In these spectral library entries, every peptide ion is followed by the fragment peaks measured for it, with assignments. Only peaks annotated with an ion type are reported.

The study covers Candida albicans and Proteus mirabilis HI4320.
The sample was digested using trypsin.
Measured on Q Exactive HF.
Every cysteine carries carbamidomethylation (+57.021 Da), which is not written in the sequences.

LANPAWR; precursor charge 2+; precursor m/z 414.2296
141.102	7	int PA-CO
157.134	48	a2
158.093	24	y1-NH3
159.091	22	imm(W)
169.097	7	int PA
175.119	61	y1
185.129	27	b2
186.089	7	int AN
212.103	10	int NP
230.129	4	int AW-CO
258.123	6	int AW
283.140	13	int ANP
344.172	14	y2-NH3
361.199	17	y2
432.237	24	y3
512.267	21	y4-NH3
529.289	100	y4
626.308	13	y5-NH3
643.331	40	y5
714.373	29	y6
Reliability: secure, 99%

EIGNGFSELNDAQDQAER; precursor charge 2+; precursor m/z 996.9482
120.081	45	imm(F)
172.071	35	int GN
175.119	71	y1
215.139	63	a2
217.082	16	int SE
225.122	26	b2-H2O
229.093	31	int GNG
243.133	8	b2
244.091	10	int QD
301.113	13	int NDA
304.162	16	y2
375.198	28	y3
397.174	11	b4-NH3
414.200	8	b4
453.210	82	b5-H2O
454.202	25	b5-NH3
485.249	11	y4-H2O
486.237	20	y4-NH3
503.255	100	y4
601.262	15	b6-NH3
618.280	44	b6
746.347	33	y6
817.376	85	y7
932.405	32	y8
1046.445	70	y9
1159.531	49	y10
1288.561	21	y11
1375.604	60	b13
1522.680	10	y13
1579.703	15	y14
Reliability: secure, 99%